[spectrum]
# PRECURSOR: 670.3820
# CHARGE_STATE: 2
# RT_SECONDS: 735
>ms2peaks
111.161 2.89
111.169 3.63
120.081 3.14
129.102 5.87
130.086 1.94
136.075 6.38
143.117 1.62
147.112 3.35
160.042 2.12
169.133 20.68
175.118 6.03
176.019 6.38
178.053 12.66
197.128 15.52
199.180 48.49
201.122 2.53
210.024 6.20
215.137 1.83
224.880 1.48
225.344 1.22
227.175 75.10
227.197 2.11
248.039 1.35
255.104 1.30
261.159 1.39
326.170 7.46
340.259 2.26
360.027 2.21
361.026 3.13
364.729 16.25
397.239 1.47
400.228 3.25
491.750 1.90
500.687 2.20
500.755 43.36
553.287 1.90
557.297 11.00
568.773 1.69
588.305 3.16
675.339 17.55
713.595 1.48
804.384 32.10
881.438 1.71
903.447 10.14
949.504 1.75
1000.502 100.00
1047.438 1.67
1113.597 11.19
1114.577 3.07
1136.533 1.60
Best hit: IIIPVESSTPQR
Match confidence: 99%
Mods: none; Molecular formula: C59H102N16O19; Calculated mass: 1338.7507 Da; Matched intensity: 79%; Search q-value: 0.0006; Protein: THH1/TOM1/TOM3 domain-containing protein (DDB_G0279573, Q54WL0); Organism: Dictyostelium discoideum; Precursor neutral mass: 1338.749 Da
Identified fragments:
y1 +R 175.118
y3 +PQ 400.228
y5 +ST 588.305
y6 +S 675.339
y7 +E 804.384
y8 +V 903.447
y9 +P 1000.502
y9(2+) 500.755
y10 +I 1113.597
y10(2+) 557.297
b2 +II 227.175
b3 +I 340.259
y9-18(2+) 491.750
a2 199.180
int. PV-28 169.133
int. PV 197.128
int. PVE 326.170

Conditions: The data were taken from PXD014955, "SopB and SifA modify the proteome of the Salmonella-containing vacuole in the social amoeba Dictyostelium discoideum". The study's record names Dictyostelium discoideum and Salmonella enterica subsp. enterica serovar Typhimurium str. 14028S. Sample details: fraction: gel slice 1. The protein sample was treated with trypsin for digestion. Acquired on Q Exactive with HCD.